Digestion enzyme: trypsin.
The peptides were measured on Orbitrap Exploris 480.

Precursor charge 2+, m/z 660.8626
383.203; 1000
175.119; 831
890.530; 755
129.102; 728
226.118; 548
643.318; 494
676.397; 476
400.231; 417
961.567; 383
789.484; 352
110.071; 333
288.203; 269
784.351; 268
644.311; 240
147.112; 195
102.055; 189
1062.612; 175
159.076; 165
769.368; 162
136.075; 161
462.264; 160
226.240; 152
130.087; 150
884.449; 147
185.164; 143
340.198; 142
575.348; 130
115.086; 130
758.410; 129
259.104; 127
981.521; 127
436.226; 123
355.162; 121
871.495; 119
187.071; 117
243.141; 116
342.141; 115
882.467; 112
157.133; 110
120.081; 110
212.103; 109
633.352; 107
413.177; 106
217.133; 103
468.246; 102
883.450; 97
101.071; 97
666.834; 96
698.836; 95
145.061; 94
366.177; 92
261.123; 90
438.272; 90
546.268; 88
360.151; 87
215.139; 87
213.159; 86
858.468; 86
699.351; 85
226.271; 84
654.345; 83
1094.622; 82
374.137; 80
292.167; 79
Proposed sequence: SGNTATLTISSLR 0.99
Modifications: none
Mass error: +4.7 ppm
Bond coverage: 10 of 12
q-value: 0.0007
Fragment annotation: 145.061 [b2]; 175.119 [y1]; 259.104 [b3]; 288.203 [y2]; 342.141 [b4-H2O]; 360.151 [b4]; 413.177 [b5-H2O]; 462.264 [y4]; 575.348 [y5]; 676.397 [y6]; 789.484 [y7]; 890.530 [y8]; 961.567 [y9]; 1062.612 [y10]